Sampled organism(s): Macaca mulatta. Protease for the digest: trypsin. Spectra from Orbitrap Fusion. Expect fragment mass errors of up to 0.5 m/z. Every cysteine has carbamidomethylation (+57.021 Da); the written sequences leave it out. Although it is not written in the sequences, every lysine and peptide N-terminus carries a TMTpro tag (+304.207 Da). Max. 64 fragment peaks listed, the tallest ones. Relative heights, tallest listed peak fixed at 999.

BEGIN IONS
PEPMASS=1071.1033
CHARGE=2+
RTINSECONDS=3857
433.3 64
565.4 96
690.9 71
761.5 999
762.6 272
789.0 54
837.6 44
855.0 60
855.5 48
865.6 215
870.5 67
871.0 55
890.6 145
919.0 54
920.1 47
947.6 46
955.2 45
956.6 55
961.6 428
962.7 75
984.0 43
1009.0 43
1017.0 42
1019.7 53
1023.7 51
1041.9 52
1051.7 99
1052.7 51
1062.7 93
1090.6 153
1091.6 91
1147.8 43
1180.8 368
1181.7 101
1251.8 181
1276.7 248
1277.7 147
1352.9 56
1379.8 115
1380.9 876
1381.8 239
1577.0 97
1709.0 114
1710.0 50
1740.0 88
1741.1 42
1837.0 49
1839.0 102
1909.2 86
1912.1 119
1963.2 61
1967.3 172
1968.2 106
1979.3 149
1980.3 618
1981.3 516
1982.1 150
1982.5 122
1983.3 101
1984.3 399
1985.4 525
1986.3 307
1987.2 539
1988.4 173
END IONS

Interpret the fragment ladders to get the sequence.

The precursor is at m/z 1071.1033, its charge is 2+, and its neutral mass is 2140.192 Da.

y-ion ladder, read starting at the C-terminus, from H2O plus a proton (19.018):
y ion 565.4: +546.4 = tentatively K(+304.21) + N, order unknown
y ion 761.5: +196.1 = tentatively P + V, order unknown
y ion 890.6: +129.1 = E
y ion 961.6: +71.0 = A
y ion 1090.6: +129.0 = E
y ion 1276.7: +186.1 = W
y ion 1709.0: +432.3 = K(+304.21)
Subtract the last y ion from the whole peptide (MH+): 432.2 = Q with the terminal +304.21

b series, read from the N-terminus, starting from a proton (1.007):
b1 433.3: +432.3 = Q with the terminal +304.21
b2 865.6: +432.3 = K(+304.21)
b3 1051.7: +186.1 = W
b4 1180.8: +129.1 = E
b5 1251.8: +71.0 = A
b6 1380.9: +129.1 = E
b8 1577.0: +196.1 = tentatively P + V, order unknown
b9 1740.0: +163.0 = Y
b10 1839.0: +99.0 = V
b11 1967.3: +128.3 = Q
Between the last b ion and the whole peptide (MH+ - H2O): 155.9 = R

That gives QKWEAE[196.1]YVQR; these steps do not settle the rest.

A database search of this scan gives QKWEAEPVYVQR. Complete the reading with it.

196.1: PV, 196.121 by calculation
The peptide's calculated mass is 2140.193 Da.

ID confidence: confident
Peak labels: y(6) (761.5), b(6) (1380.9), y(8) (961.6), b(4) (1180.8), y(6) M+1 (762.6), y(10) (1276.7), b(6) M+1 (1381.8), b(2) (865.6), b(5) (1251.8), b(11) (1967.3), y(9) (1090.6), y(10) M+1 (1277.7), y(7) (890.6), y(11) (1709.0), b(11) M+1 (1968.2), b(10) (1839.0), b(4) M+1 (1181.7), b(3) (1051.7), b(8) (1577.0), y(4) (565.4), y(9) M+1 (1091.6), b(9) (1740.0), y(8) M+1 (962.7), b(6)^2 (690.9), b(9)^2 (870.5), b(1) (433.3), y(11)^2 (855.0), a(6) (1352.9), b(8)^2 (789.0), a(3) (1023.7), b(3) M+1 (1052.7), y(11) M+1 (1710.0), a(2) (837.6), b(9) M+1 (1741.1)